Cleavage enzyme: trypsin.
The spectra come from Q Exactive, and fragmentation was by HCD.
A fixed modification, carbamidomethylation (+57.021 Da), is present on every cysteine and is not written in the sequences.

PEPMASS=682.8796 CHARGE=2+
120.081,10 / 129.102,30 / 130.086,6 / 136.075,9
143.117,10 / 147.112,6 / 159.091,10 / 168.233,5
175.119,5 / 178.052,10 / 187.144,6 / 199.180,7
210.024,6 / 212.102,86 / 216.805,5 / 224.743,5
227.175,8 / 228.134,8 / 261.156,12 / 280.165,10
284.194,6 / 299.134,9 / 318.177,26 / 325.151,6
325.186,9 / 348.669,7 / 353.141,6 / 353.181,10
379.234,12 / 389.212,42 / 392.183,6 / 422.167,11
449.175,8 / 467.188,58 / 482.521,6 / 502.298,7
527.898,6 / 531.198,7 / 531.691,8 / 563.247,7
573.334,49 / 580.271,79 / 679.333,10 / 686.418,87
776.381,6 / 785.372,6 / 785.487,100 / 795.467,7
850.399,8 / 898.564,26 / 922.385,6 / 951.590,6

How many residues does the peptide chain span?
A total of 14 residues.

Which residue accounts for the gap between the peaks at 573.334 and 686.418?
Between the peaks lies a gap of 113.084, matching leucine or isoleucine (L/I), for which the residue mass is 113.084.

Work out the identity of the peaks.
147.112 y1 +K; 261.156 y2 +N; 318.177 y3 +G; 389.212 y4 +A; 502.298 y5 +L; 573.334 y6 +A; 686.418 y7 +I; 785.487 y8 +V; 898.564 y9 +I; 353.141 b4; 467.188 b5 +N; 580.271 b6 +I; 679.333 b7 +V; 129.102 y1-H2O; 130.086 y1-NH3; 449.175 b5-H2O; 563.247 b6-NH3; 325.151 a4; 212.102 internal PN; 228.134 internal NI; 284.194 internal VIA; 299.134 internal SPN; 325.186 internal PNI

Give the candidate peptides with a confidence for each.
(-17.03)-QGSPNIVIALAGNK
Conf.: 0.99
Also possible: none in contention